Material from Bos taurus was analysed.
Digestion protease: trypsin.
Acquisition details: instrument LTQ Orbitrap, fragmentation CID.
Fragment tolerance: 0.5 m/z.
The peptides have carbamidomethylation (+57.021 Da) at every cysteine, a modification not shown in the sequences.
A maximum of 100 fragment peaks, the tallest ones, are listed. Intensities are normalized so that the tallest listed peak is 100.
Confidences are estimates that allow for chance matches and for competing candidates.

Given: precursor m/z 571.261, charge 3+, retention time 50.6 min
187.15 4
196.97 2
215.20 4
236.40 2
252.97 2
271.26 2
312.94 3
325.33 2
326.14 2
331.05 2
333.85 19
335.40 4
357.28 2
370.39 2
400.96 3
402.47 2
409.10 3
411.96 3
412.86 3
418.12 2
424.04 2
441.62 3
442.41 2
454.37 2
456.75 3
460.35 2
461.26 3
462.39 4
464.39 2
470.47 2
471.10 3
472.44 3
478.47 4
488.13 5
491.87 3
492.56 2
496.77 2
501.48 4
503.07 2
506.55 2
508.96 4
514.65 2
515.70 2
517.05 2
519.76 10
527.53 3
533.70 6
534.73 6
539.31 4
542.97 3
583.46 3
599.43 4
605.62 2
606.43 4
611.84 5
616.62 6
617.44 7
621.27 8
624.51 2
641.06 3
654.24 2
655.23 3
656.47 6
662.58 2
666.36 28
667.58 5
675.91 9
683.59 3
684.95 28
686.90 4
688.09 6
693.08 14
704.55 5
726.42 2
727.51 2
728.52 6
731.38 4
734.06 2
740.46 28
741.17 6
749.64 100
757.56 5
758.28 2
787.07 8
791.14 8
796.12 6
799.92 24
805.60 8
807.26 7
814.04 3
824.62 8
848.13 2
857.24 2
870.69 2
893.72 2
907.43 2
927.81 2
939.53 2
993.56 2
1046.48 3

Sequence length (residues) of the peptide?
16 residues in total.

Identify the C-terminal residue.
Arginine (R).

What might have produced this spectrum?
ITEGASDVDGTPPHCR [99%]

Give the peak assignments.
749.64,y14^2
666.36,y5
684.95,y13^2
740.46,y14-H2O^2
799.92,y15^2
333.85,y5^2
519.76,y9^2
675.91,y13-H2O^2
824.62,y7
791.14,y15-H2O^2
215.20,b2
187.15,a2
1046.48,b11

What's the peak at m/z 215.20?
m/z 215.20 corresponds to b2, i.e. the first 2 residues (IT), charge 1+.

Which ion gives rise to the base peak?
Ion: y14^2. m/z: 749.64. Corresponds to the last 14 residues (EGASDVDGTPPHCR), charge 2+.

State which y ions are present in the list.
y5, y7, y9, y13, y14 and y15.